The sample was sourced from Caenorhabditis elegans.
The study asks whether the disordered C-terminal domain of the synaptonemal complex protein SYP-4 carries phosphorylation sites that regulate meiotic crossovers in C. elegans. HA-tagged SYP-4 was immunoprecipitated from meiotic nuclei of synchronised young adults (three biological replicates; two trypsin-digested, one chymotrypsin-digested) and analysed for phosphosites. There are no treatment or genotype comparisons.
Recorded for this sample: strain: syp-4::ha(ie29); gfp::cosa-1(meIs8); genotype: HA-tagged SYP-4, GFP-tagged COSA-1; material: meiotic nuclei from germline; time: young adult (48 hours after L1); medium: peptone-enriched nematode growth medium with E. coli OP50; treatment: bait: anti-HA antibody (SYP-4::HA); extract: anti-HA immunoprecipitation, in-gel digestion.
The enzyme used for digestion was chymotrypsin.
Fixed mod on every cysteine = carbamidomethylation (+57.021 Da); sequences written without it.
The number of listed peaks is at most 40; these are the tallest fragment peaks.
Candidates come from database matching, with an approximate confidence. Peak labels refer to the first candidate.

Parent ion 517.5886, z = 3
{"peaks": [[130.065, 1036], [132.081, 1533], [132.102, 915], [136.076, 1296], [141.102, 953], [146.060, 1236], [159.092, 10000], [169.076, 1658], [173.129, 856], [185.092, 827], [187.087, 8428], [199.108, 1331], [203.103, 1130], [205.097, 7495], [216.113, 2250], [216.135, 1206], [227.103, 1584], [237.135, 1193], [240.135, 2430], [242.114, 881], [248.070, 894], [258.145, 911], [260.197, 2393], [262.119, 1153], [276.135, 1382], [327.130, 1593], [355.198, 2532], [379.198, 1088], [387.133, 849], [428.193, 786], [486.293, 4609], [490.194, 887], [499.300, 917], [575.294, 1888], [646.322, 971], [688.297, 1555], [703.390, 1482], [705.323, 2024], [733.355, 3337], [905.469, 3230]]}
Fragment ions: 132.102 is y1+, 136.076 is Y immonium, 199.108 is b2-NH3+, 216.135 is b2+, 260.197 is y2+, 327.130 is int(PDN), 355.198 is int(PEK), 379.198 is b3+, 387.133 is int(CPE), 486.293 is y4+, 490.194 is int(YPDN), 646.322 is y5+, 688.297 is b6-NH3+, 705.323 is b6+, 733.355 is y6+
Best match: SKYPDNISCPEKL [99%]
Modifications: only the fixed ones; Theoretical neutral mass: 1549.7446 Da; Mass error: -0.4 ppm; Matched intensity: 32%; Backbone bonds with an ion: 8 of 12; From protein: CID domain-containing protein 1 (cids-1, P34281); Species: Caenorhabditis elegans; Observed mass: 1549.744 Da